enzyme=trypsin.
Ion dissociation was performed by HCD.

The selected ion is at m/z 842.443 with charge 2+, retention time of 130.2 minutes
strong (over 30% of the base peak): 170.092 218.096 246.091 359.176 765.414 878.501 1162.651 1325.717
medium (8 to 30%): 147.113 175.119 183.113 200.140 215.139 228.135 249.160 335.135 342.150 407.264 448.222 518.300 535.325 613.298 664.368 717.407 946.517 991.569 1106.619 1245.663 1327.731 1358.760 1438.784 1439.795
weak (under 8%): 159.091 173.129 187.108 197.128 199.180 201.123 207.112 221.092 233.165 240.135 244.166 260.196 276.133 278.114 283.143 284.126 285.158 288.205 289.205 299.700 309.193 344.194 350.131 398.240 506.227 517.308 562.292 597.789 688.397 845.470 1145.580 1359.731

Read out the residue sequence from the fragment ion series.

The precursor has m/z 842.443 and charge 2+, which gives a neutral mass of 1682.871 Da.

Beginning at water plus a proton (19.018), read the y ions from the C-terminus:
y1 147.113: +128.095 = K
y2 260.196: +113.083 = L/I
y3 407.264: +147.068 = F
y4 535.325: +128.061 = Q
y5 664.368: +129.043 = E
y6 765.414: +101.046 = T
y7 878.501: +113.087 = L/I
y8 991.569: +113.068 = L/I
y10 1162.651: +171.082 = maybe G + N; order not shown
y11 1325.717: +163.066 = Y
y12 1438.784: +113.067 = L/I
From the last y ion to the intact peptide (MH+): 245.09 = maybe M + N; order not shown

Here is the b series, read from the N-terminus and starting from a proton (1.007):
b2 246.091: +245.084 = maybe M + N; order not shown
b3 359.176: +113.085 = L/I

The steps fix <245.084>LY<171.082>LLTEQFLK, where a mass stands for residues that they leave open. L = Leu or Ile.

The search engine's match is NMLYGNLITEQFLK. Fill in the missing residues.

NM weighs 245.083, for the gap of 245.084.
GN weighs 171.064, for the gap of 171.082.
Whole peptide: calculated 1682.870 Da, measured 1682.871.

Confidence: near certain, 99%
Peak assignments:
  147.113 y1+
  197.128 internal IT-H2O
  215.139 internal IT
  218.096 a2+
  221.092 internal YG
  246.091 b2+
  260.196 y2+
  276.133 internal QF
  285.158 internal GNL
  335.135 internal YGN
  342.150 b3-NH3+
  359.176 b3+
  398.240 internal GNLI
  407.264 y3+
  448.222 internal LYGN
  506.227 internal TEQF
  518.300 y4-NH3+
  535.325 y4+
  664.368 y5+
  765.414 y6+
  878.501 y7+
  991.569 y8+
  1162.651 y10+
  1325.717 y11+
  1438.784 y12+
Probable co-eluting peptide: QVVIDAITQGMLVAAR (2+), giving y1+ 175.119, b2+ 228.135, y7+ 717.407, y8+ 845.470, y9+ 946.517, y12+ 1245.663, b14+ 1439.795